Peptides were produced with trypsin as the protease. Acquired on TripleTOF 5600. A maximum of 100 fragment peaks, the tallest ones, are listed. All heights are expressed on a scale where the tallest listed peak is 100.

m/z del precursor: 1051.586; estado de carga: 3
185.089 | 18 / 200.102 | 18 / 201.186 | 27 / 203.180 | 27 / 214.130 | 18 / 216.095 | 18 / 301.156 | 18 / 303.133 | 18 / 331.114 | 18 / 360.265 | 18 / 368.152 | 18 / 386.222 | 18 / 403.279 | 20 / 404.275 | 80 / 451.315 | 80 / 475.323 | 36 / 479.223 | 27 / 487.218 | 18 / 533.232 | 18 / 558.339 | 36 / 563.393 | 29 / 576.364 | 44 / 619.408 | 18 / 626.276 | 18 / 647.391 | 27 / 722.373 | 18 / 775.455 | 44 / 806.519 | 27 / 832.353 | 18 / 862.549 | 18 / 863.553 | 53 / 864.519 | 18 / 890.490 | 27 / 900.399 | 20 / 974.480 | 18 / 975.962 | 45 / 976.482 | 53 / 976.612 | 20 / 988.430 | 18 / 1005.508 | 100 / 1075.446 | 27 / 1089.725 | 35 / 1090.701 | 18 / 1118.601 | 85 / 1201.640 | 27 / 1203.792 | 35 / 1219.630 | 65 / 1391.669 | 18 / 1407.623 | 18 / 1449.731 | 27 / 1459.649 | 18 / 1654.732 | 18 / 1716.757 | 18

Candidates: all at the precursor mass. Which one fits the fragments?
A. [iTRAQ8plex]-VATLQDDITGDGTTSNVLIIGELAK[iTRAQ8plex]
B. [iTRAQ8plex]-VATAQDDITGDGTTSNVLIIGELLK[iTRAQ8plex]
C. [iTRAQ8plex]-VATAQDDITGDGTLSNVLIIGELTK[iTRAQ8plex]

B
Compare the matched b and y ions: 4 for A, 14 for B and 11 for C.

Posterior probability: 0.99
Peak assignments: 200.102 = AQ internal; 404.275 = b1; 451.315 = y1; 475.323 = b2; 576.364 = b3; 619.408 = a4; 647.391 = b4; 775.455 = b5; 806.519 = y4; 863.553 = y5; 890.490 = b6; 976.612 = y6; 1005.508 = b7; 1089.725 = y7; 1118.601 = b8; 1201.640 = b9-H2O; 1219.630 = b9; 1391.669 = b11